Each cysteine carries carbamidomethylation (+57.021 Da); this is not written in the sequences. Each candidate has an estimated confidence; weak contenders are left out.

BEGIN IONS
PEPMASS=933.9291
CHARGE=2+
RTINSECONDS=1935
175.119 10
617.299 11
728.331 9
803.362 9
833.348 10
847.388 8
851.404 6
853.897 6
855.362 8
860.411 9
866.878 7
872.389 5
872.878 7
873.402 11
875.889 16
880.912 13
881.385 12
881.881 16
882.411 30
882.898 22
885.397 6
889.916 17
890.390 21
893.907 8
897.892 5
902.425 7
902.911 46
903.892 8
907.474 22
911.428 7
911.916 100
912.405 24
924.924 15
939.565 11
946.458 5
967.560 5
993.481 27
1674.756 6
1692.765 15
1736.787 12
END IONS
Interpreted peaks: 175.12 [y1+], 617.30 [y5+], 847.39 [y7+], 946.46 [y8+], 728.33 [y6-H2O+], 875.89 [y15-NH3++], 924.92 [p-H2O++]
Putative peptide: VLVNDAQKVTEGQQER, carrying an iron(III) ion in place of three protons (+52.911 Da) at an undetermined site (prob. 40%); other (prob. 60%)

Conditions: Taxon: Homo sapiens. The sample: strain: HEK293T; material: cells; genotype: FLAG-KAP1 overexpression. Digestion: trypsin. Instrument: Q Exactive; fragmentation: HCD.